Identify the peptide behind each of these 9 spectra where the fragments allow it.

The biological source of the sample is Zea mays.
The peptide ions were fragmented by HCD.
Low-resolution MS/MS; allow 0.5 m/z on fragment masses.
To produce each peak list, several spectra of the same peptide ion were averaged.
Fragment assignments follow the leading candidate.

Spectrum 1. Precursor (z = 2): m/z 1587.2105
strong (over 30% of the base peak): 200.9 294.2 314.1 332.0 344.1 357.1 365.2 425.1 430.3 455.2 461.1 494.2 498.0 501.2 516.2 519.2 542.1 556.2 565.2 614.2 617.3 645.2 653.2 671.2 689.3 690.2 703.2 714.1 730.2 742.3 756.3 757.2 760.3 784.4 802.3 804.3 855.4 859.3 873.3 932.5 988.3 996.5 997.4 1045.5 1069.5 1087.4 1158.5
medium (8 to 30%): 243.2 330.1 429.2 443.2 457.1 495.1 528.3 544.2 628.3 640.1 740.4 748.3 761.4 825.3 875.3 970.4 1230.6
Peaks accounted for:
- 294.2: y2 +M[Oxidation]K
- 365.2: y3 +A
- 494.2: y4 +E
- 565.2: y5 +A
- 825.3: y7 +M[Oxidation]I
- 996.5: y9 +GN
- 689.3: b6
- 802.3: b7 +L
- 873.3: b8 +A
- 988.3: b9 +D
- 1087.4: b10 +V
- 1158.5: b11 +A
- 455.2: b4-H2O
- 855.4: b8-H2O
- 970.4: b9-H2O
- 1069.5: b10-H2O
- 330.1: a3
- 997.4: y9 isotope
Peptide call: EVEDSELADVAAVSAGN[Deamidated]NYEIGNM[Oxidation]IAEAM[Oxidation]K (less likely) or EVEDSELADVAAVSAGNN[Deamidated]YEIGNM[Oxidation]IAEAM[Oxidation]K (less likely) or EVEDSELADVAAVSAGNNYEIGN[Deamidated]M[Oxidation]IAEAM[Oxidation]K (less likely)

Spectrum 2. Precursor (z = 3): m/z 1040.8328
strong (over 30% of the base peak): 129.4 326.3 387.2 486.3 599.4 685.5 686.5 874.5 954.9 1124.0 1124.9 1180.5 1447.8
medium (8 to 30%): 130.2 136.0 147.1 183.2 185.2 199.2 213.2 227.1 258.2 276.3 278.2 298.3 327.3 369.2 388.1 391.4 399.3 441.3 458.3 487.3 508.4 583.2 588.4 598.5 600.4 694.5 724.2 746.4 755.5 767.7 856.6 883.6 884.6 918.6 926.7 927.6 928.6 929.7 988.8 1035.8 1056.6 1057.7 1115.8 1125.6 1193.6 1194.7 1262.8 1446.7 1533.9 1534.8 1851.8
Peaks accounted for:
- 147.1: y1 +K
- 278.2: y2 +M
- 391.4: y3 +I
- 755.5: y6 +YNS
- 856.6: y7 +T
- 927.6: y8 +A
- 1056.6: y9 +E
- 1193.6: y10 +H
- 1446.7: y13 +PGV
- 724.2: y13++
- 1533.9: y14 +S
- 767.7: y14++
- 1124.0: y21++
- 258.2: b2 +C[Carbamidomethyl]P
- 387.2: b3 +E
- 486.3: b4 +V
- 599.4: b5 +L
- 746.4: b6 +F
- 874.5: b7 +Q
- 458.3: a4
- 136.0: imm. Y
- 388.1: b3 isotope
- 487.3: b4 isotope
- 928.6: y8 isotope
- 1194.7: y10 isotope
- 1534.8: y14 isotope
Peptide call: C[Carbamidomethyl]PEVLFQPSLVGMESPGVHEATYNSIMK (almost certain)

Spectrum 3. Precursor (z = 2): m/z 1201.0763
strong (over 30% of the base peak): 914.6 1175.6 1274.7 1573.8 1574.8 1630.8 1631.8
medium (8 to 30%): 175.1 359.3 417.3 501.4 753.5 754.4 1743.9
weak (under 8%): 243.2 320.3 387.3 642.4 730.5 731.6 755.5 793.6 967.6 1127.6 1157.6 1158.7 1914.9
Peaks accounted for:
- 175.1: y1 +R
- 359.3: y3 +LA
- 730.5: y6 +NQE
- 914.6: y8 +PS
- 1175.6: y10 +C[Carbamidomethyl]T
- 1274.7: y11 +V
- 1573.8: y14 +PSD
- 1630.8: y15 +G
- 1743.9: y16 +L
- 1914.9: y18 +GN
- 243.2: b2 +EL
- 1127.6: b11
- 1157.6: y10-H2O
- 1158.7: y10-NH3
- 753.5: b7-H2O
- 731.6: y6 isotope
- 1574.8: y14 isotope
- 1631.8: y15 isotope
Peptide call: ELPFGNLGPSDVC[Carbamidomethyl]TPSNQELAR (almost certain)

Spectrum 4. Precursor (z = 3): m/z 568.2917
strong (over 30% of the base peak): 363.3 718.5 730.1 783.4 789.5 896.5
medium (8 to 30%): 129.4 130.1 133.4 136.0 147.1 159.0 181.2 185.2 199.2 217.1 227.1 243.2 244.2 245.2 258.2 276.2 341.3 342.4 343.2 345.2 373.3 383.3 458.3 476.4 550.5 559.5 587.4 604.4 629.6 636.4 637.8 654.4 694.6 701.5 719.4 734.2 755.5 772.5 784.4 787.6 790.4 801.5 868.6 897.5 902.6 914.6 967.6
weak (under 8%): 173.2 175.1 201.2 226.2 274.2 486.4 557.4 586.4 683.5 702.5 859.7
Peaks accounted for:
- 147.1: y1 +K
- 276.2: y2 +E
- 363.3: y3 +S
- 476.4: y4 +L
- 604.4: y5 +Q
- 718.5: y6 +N
- 789.5: y7 +A
- 902.6: y8 +L
- 694.6: y12++
- 730.1: y13++ +A
- 787.6: y14++ +D
- 245.2: b2 +ED
- 801.5: b7
- 914.6: b8 +L
- 550.5: b10++ +AN
- 258.2: y2-H2O
- 586.4: y5-H2O
- 587.4: y5-NH3
- 654.4: b6-H2O
- 783.4: b7-H2O
- 896.5: b8-H2O
- 967.6: b9-H2O
- 217.1: a2
- 557.4: a5
- 719.4: y6 isotope
- 784.4: b7-H2O isotope
- 790.4: y7 isotope
- 897.5: b8-H2O isotope
Peptide call: EDALRSELANQLSEK (almost certain)

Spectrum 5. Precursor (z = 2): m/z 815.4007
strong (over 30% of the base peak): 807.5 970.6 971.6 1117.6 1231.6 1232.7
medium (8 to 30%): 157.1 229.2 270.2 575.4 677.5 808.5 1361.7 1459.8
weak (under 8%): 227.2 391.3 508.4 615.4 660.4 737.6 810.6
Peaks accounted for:
- 575.4: y5
- 807.5: y7 +MT
- 970.6: y8 +Y
- 1117.6: y9 +F
- 1231.6: y10 +N
- 1459.8: y12 +VE
- 270.2: b3 +AVV
- 660.4: b6 +ENF
- 157.1: y1-H2O
- 808.5: y7 isotope
- 971.6: y8 isotope
- 1232.7: y10 isotope
Peptide call: AVVENFYMTDAITR (almost certain)

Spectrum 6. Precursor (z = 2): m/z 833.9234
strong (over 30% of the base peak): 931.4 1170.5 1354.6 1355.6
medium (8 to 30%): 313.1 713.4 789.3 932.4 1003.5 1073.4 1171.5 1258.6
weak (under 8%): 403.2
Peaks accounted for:
- 403.2: y3 +VER
- 789.3: y7
- 931.4: y9 +AA
- 1073.4: y11 +AA
- 1170.5: y12 +P
- 1354.6: y14 +PS
- 713.4: y15++ +A
- 313.1: b4
- 1003.5: b13-NH3
- 932.4: y9 isotope
- 1171.5: y12 isotope
- 1355.6: y14 isotope
Peptide call: AVAAPSPAAAAAADEVER (highly likely)

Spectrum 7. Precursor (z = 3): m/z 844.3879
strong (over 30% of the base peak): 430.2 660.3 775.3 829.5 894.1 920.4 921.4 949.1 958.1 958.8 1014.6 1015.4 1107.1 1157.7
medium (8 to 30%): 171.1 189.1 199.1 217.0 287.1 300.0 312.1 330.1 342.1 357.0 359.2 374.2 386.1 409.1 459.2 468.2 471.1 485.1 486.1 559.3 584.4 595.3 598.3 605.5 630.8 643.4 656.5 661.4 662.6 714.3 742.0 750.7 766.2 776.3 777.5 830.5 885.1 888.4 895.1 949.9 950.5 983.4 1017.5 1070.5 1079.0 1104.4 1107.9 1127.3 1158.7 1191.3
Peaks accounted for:
- 359.2: y3 +PSR
- 430.2: y4 +A
- 559.3: y5 +E
- 660.3: y6 +T
- 775.3: y7 +D
- 888.4: y8 +I
- 1017.5: y9 +E
- 1104.4: y10 +S
- 894.1: y16++
- 958.1: y17++ +Q
- 1079.0: y19++ +QL
- 1157.7: y21++ +TG
- 217.0: b2 +ES
- 714.3: b13++
- 342.1: y3-NH3
- 300.0: b3-H2O
- 357.0: b4-H2O
- 485.1: b5-H2O
- 598.3: b6-H2O
- 189.1: a2
- 661.4: y6 isotope
- 776.3: y7 isotope
Peptide call: ESTGQLQERPN[Deamidated]GESEIDTEAPSR (more likely than not) or ESTGQLQ[Deamidated]ERPNGESEIDTEAPSR (less likely)

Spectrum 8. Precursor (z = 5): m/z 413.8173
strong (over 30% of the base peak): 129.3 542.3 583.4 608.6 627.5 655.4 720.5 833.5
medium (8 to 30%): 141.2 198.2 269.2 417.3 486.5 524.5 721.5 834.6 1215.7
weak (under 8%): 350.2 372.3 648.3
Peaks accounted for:
- 583.4: y5
- 720.5: y6 +H
- 833.5: y7 +L
- 417.3: y7++
- 524.5: y9++ +DV
- 1215.7: y11 +PA
- 608.6: y11++
- 627.5: y17+++
- 129.3: b2 +AG
- 269.2: b4-H2O
- 372.3: a5
- 721.5: y6 isotope
- 834.6: y7 isotope
Peptide call: AGGTLPTDHPADVLHHSIAR (highly likely)

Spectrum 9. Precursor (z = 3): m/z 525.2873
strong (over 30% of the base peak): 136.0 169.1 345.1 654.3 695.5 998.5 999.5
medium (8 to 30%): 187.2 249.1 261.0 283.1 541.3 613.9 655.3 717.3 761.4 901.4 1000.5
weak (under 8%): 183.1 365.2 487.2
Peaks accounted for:
- 345.1: y3 +PTK
- 717.3: y6 +KED
- 901.4: y8 +AI
- 998.5: y9 +P
- 613.9: y11++ +DI
- 695.5: y12++ +Y
- 365.2: y10-H2O+++
- 136.0: imm. Y
- 999.5: y9 isotope
Peptide call: AIYDIPAIKEDPTK (highly likely)